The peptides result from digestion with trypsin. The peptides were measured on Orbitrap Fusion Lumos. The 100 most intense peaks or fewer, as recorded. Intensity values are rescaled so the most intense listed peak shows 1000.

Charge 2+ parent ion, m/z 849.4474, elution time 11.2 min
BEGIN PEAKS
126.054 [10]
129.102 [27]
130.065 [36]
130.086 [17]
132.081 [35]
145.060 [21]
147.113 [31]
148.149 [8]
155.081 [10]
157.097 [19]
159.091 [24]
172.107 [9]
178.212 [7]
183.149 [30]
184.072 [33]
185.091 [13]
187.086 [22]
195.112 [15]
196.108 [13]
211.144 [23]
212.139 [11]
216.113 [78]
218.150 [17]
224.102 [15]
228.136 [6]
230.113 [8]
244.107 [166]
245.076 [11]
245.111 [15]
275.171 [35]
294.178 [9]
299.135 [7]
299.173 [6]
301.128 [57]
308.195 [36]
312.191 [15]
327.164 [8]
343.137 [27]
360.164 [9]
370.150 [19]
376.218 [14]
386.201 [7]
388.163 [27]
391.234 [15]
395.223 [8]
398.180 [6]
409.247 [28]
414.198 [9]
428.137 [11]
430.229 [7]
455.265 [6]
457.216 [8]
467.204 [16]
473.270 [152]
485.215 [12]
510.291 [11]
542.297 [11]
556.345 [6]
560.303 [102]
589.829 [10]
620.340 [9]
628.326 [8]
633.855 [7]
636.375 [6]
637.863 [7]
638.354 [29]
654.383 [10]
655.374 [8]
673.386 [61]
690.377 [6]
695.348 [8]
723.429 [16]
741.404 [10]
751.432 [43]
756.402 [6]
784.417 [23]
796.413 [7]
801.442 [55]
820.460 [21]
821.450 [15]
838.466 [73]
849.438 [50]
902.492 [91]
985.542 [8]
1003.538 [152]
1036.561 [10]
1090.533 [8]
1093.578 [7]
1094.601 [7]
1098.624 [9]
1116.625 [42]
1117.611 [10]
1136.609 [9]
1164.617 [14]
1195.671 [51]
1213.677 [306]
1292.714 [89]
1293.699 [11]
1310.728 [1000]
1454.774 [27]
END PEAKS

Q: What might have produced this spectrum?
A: GWGSPPLTTQLSPTGAK (0.99)

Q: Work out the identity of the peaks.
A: y1 +K = 147.113, y2 +A = 218.150, y3 +G = 275.171, y4 +T = 376.218, y5 +P = 473.270, y6 +S = 560.303, y7 +L = 673.386, y8 +Q = 801.442, y9 +T = 902.492, y10 +T = 1003.538, y11 +L = 1116.625, y12 +P = 1213.677, y13 +P = 1310.728, y15 +GS = 1454.774, b2 +GW = 244.107, b3 +G = 301.128, b4 +S = 388.163, b5 +P = 485.215, b7 +PL = 695.348, y1-18 = 129.102, y1-17 = 130.086, y5-18 = 455.265, y6-18 = 542.297, y7-18 = 655.374, y8-17 = 784.417, y12-18 = 1195.671, y13-18 = 1292.714, y13-17 = 1293.699, y14-18^2+ = 690.377, b4-18 = 370.150, b5-18 = 467.204, a2 = 216.113, a4 = 360.164, a5 = 457.216, int GS = 145.060, int SP-28 = 157.097, int PL-28 = 183.149, int SP = 185.091, int PP = 195.112, int PL = 211.144, int TQ = 230.113, int PLT-18 = 294.178, int PPL = 308.195, int PLT = 312.191, int PTGA = 327.164, int PPLT = 409.247, int TQLS = 430.229, int PPLTT = 510.291, int PPLTTQ = 638.354, int PLTTQL = 654.383, W immonium = 159.091, b2 iso1 = 245.111

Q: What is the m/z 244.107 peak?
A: Peak at m/z 244.107, assigned b2: the first 2 residues (GW), charge 1+.